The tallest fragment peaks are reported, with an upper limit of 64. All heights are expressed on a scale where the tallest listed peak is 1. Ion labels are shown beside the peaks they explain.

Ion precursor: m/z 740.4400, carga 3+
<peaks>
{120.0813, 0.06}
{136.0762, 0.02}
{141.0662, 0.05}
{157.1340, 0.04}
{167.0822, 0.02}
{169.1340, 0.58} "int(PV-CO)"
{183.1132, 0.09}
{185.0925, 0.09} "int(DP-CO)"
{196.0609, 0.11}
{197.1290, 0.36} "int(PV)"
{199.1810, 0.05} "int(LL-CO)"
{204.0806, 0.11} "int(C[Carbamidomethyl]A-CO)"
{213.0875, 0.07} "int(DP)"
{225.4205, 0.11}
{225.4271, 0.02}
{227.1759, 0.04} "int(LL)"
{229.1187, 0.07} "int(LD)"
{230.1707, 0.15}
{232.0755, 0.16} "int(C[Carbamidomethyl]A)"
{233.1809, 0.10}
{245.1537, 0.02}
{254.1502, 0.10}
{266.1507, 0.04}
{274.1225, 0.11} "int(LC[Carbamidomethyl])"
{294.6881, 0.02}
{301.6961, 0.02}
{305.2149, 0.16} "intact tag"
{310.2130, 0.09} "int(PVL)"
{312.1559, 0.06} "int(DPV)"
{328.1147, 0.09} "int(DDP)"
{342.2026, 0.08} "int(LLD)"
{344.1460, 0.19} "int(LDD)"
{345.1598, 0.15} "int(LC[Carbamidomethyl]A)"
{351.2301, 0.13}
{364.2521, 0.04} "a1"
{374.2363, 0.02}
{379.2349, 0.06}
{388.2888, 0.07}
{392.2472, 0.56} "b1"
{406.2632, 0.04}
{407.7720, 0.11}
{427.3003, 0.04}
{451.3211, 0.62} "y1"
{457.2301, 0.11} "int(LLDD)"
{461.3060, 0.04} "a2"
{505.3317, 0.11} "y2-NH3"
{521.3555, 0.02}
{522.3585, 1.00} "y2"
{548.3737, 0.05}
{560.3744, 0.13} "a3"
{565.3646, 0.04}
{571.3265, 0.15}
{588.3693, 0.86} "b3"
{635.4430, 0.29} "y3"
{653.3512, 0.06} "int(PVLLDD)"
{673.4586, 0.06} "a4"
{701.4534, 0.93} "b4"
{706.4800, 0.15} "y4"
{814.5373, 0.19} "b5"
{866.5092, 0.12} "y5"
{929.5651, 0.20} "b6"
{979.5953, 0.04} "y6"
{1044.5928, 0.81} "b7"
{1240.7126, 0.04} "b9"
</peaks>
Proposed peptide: [TMTpro]-SPVLLDDPVLC[Carbamidomethyl]AIAK[TMTpro], probability 99%
Modified residues: a TMTpro tag on the N-terminus, carbamidomethylation on C11 and a TMTpro tag on K15
Intensity explained: 84%
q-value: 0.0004
From protein: 3-alpha-hydroxysteroid dehydrogenase (Akr1c9, P23457)
Residues: 232-246
Residues the ladder does not order: P2-V3, P8-V9

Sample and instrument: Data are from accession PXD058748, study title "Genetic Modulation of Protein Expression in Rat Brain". Sample organism: Rattus norvegicus. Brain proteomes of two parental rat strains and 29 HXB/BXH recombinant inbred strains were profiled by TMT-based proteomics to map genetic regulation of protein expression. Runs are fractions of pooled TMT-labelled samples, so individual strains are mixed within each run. Experimental condition: material: whole brain. Protein cleavage by trypsin. Recorded with HCD fragmentation (instrument: Orbitrap Fusion).